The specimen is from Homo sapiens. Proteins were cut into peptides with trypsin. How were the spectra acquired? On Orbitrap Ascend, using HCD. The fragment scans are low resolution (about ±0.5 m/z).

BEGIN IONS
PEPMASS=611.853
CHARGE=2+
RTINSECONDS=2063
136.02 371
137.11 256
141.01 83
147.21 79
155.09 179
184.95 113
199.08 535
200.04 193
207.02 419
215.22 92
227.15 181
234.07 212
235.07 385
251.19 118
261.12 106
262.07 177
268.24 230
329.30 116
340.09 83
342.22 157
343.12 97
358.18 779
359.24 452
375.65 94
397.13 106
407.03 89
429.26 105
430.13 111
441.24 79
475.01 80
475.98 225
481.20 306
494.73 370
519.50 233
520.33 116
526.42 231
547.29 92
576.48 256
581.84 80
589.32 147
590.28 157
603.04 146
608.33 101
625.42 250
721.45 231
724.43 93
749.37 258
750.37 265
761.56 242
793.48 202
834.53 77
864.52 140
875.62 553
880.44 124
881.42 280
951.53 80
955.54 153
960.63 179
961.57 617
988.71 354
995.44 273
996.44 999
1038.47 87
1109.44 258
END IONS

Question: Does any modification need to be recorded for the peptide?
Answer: The answer is yes: a heavy SILAC label on K5 and a heavy SILAC label on K10.

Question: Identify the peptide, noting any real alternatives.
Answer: AYINK[+8.0142]VEELK[+8.0142]
Confidence: high, 99%

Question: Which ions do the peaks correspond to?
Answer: 875.62 [y7], 235.07 [b2], 136.02 [imm(Y)], 494.73 [y8++], 988.71 [y8], 576.48 [y9++], 625.42 [y5], 761.56 [y6], 526.42 [y4], 268.24 [y2], 155.09 [y1], 955.54 [b8], 603.04 [prec-H2O++]